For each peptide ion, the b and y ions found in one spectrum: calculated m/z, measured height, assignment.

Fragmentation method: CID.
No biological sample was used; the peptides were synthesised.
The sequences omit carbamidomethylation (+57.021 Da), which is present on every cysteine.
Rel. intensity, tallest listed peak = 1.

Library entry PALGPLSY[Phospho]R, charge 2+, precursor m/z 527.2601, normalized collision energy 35
[
772.339: 1.00 y6
715.317: 0.80 y5
885.423: 0.57 y7
443.215: 0.27 y7^2
282.181: 0.24 b3
339.203: 0.22 b4
169.097: 0.21 b2
358.162: 0.15 y5^2
505.181: 0.15 y3
956.460: 0.10 y8
549.340: 0.07 b6
418.149: 0.06 y2
478.734: 0.06 y8^2
618.265: 0.05 y4
386.673: 0.04 y6^2
636.372: 0.03 b7
436.255: 0.01 b5
879.401: 0.01 b8
]

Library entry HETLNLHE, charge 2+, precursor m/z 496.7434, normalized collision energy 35
[
423.217: 1.00 b7^2
708.367: 0.84 b6
726.378: 0.68 y6
267.109: 0.45 b2
855.421: 0.35 y7
285.119: 0.30 y2
595.283: 0.09 b5
625.330: 0.08 y5
398.203: 0.06 y3
368.156: 0.05 b3
481.241: 0.05 b4
512.246: 0.05 y4
845.426: 0.02 b7
363.693: 0.01 y6^2
]

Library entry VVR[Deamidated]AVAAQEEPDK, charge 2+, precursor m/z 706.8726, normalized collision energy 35
[
887.411: 1.00 y8
1057.516: 0.75 y10
607.804: 0.73 y11^2
816.373: 0.58 y7
359.193: 0.53 y3
1054.553: 0.49 b10
986.479: 0.44 y9
745.336: 0.33 y6
488.235: 0.29 y4
925.510: 0.24 b9
617.278: 0.21 y5
356.229: 0.18 b3
526.335: 0.17 b5
427.266: 0.15 b4
597.372: 0.12 b6
668.409: 0.12 b7
796.468: 0.10 b8
1214.601: 0.09 y11
657.338: 0.05 y12^2
527.780: 0.03 b10^2
1266.632: 0.03 b12
262.140: 0.02 y2
493.743: 0.01 y9^2
]

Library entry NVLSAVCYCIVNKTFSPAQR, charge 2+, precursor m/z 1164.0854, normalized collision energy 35
[
1048.553: 1.00 y9
806.416: 0.86 y7
1743.831: 0.68 y14
1057.530: 0.66 y18^2
1147.622: 0.66 y10
1420.737: 0.56 y12
1583.800: 0.53 y13
934.510: 0.42 y8
1000.988: 0.42 y17^2
872.419: 0.41 y14^2
471.267: 0.36 y4
558.299: 0.32 y5
921.953: 0.32 y15^2
705.368: 0.31 y6
1260.706: 0.29 y11
957.472: 0.24 y16^2
1067.465: 0.24 b9
1842.899: 0.24 y15
1180.549: 0.17 b10
1622.803: 0.17 b14
1769.871: 0.17 b15
1856.903: 0.17 b16
977.482: 0.14 b17^2
1279.617: 0.14 b11
584.340: 0.08 b6
744.371: 0.08 b7
792.404: 0.07 y13^2
907.434: 0.07 b8
1077.030: 0.07 b19^2
1913.936: 0.07 y16
885.439: 0.05 b15^2
1107.064: 0.05 y19^2
1393.660: 0.05 b12
414.235: 0.03 b4
630.857: 0.03 y11^2
811.905: 0.03 b14^2
928.955: 0.03 b16^2
1013.000: 0.03 b18^2
1521.755: 0.03 b13
485.272: 0.02 b5
710.872: 0.02 y12^2
]

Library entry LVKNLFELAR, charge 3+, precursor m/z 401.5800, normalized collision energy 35
[
495.790: 1.00 y8^2
359.240: 0.78 y3
488.283: 0.60 y4
358.229: 0.39 b6^2
422.750: 0.35 b7^2
246.156: 0.32 y2
318.179: 0.27 y5^2
545.324: 0.26 y9^2
479.292: 0.22 b8^2
213.160: 0.21 b2
568.382: 0.14 b5
635.351: 0.11 y5
374.721: 0.10 y6^2
175.119: 0.09 y1
715.450: 0.09 b6
284.694: 0.07 b5^2
455.298: 0.07 b4
180.124: 0.05 y3^2
844.493: 0.05 b7
244.645: 0.04 y4^2
228.152: 0.02 b4^2
514.811: 0.02 b9^2
341.255: 0.01 b3
]

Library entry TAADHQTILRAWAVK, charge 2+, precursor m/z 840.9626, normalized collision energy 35
[
661.888: 1.00 y11^2
718.376: 1.00 b13^2
767.910: 0.92 b14^2
1057.652: 0.23 y9
754.920: 0.17 y13^2
719.402: 0.16 y12^2
790.439: 0.16 y14^2
1185.710: 0.13 y10
1364.707: 0.13 b12
589.817: 0.12 b11^2
624.274: 0.12 b6
682.857: 0.12 b12^2
730.436: 0.12 y6
1107.591: 0.10 b10
956.604: 0.09 y8
1178.628: 0.09 b11
503.298: 0.08 y4
951.489: 0.08 b9
1435.744: 0.08 b13
1534.812: 0.08 b14
496.215: 0.07 b5
725.321: 0.07 b7
574.335: 0.06 y5
317.218: 0.05 y3
554.299: 0.04 b10^2
593.359: 0.04 y10^2
1322.769: 0.03 y11
246.181: 0.02 y2
478.806: 0.02 y8^2
359.156: 0.01 b4
]